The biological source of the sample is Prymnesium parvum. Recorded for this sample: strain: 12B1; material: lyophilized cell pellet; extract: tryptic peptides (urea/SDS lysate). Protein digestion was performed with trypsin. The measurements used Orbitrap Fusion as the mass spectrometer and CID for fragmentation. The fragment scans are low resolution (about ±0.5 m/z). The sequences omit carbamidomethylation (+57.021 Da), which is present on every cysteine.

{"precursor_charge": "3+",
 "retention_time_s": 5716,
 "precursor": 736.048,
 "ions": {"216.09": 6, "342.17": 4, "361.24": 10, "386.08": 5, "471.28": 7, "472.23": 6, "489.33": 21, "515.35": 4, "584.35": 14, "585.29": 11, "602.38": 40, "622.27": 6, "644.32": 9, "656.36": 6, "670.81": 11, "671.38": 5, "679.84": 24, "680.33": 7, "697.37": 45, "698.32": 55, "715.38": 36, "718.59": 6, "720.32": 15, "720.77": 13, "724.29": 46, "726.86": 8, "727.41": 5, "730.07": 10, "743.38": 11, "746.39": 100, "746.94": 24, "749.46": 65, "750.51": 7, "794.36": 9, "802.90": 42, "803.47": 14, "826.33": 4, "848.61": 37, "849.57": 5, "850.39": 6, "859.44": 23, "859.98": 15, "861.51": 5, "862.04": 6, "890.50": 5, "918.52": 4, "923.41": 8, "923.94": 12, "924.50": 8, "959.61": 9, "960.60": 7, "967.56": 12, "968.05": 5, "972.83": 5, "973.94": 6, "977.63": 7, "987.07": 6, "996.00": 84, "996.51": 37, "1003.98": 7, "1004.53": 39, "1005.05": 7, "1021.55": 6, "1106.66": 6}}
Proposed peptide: NTGSELLPCKEEVFLQTLK
Match confidence: 99%
Formula: C97H160N24O32S
Cleavages seen: 12 of 18
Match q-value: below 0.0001
Protein's organism: Prymnesium parvum
Residues whose order the peaks leave open: N1-T2, E5-L7, P8-K10, L18-K19
What each peak is: 216.09: b2; 342.17: b4-H2O; 361.24: y3; 489.33: y4; 584.35: b6-H2O or y5-H2O; 602.38: y5; 670.81: b12-H2O++; 679.84: b12++; 715.38: b7; 720.32: b13-H2O++; 746.39: y12++; 749.46: y6; 750.51: y6 M+1; 802.90: b14++ or y13++; 848.61: y7; 849.57: y7 M+1; 859.44: b15++ or y14++; 923.41: b16++; 924.50: y15++; 959.61: y8-H2O; 967.56: y16++; 973.94: b17++; 977.63: y8; 987.07: y17-H2O++; 996.00: y17++; 1021.55: b18-H2O++; 1106.66: y9